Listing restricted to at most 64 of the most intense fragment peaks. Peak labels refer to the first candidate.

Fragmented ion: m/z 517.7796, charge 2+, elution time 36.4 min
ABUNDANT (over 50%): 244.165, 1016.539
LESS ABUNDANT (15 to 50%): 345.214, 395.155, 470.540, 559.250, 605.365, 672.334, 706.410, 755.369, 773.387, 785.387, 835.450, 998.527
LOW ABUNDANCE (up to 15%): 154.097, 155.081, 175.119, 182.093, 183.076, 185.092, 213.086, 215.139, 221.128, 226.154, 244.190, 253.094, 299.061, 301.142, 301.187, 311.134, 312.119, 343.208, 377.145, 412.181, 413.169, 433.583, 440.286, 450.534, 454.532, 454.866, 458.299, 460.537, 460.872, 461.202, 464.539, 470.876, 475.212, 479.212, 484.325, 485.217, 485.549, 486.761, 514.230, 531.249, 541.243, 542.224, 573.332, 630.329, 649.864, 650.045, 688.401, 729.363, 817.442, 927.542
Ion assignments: y2 = 244.165; y3 = 345.214; y4 = 458.299; y5 = 605.365; y6 = 706.410; y7 = 835.450; y2-18 = 226.154; y4-18 = 440.286; y6-18 = 688.401; y7-18 = 817.442; b2-18 = 182.093; b2-17 = 183.076; b3-18 = 311.134; b3-17 = 312.119; b4-18 = 412.181; b4-17 = 413.169; b5-18 = 559.250; b6-18 = 672.334; b7-18 = 773.387; internal IT = 215.139
What it could be: {"QAETFITPK": "very strong"}
Modified residues: none | Monoisotopic mass: 1033.5444 Da | Error: +0.2 ppm | Matched intensity: 45% | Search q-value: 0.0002 | Observed mass: 1033.545 Da

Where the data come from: The specimen is from Carassius carassius. The sample: material: brain; extract: phosphopeptides (TiO2 enrichment). Peptides were produced with trypsin as the protease. Recorded on Q Exactive.